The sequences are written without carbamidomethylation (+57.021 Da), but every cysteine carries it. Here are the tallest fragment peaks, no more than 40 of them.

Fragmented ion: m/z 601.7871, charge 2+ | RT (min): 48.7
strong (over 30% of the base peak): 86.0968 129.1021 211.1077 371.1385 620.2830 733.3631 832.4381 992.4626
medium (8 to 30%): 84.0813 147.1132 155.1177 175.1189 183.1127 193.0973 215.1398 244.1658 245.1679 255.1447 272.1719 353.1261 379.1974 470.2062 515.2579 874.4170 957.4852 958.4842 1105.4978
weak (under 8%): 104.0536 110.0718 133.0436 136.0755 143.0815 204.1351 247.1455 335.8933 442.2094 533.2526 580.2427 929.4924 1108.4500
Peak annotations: 175.1189 y1 +R, 272.1719 y2 +P, 533.2526 y4 +TC, 620.2830 y5 +S, 733.3631 y6 +I, 832.4381 y7 +V, 992.4626 y8 +C, 211.1077 b2 +[Acetyl]-PA, 371.1385 b3 +C, 470.2062 b4 +V, 255.1447 y2-17, 193.0973 b2-18, 353.1261 b3-18, 183.1127 a2, 442.2094 a4, 86.0968 imm. L/I, 133.0436 imm. C(cam)
Plausible peptides:
* [Acetyl]-PACVISTCPR - almost certain, 99%
Molecular formula: C49H83N15O16S2; Calculated monoisotopic mass: 1201.5584 Da; Precursor error: +1.1 ppm; Explained intensity: 67%; Cleavages seen: 7 of 9; Source protein: Keratin-associated protein 4-8 (KRTAP4-8, Q9BYQ9); Protein positions: 167-176; Neutral mass: 1201.560 Da; Order not shown by the fragments: P1-A2, T7-C8

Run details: Sample source (organism): Homo sapiens. Experimental condition: material: omental adipose tissue; method: label-free, Q Exactive. The digestion used trypsin. Note that fragmentation was by HCD.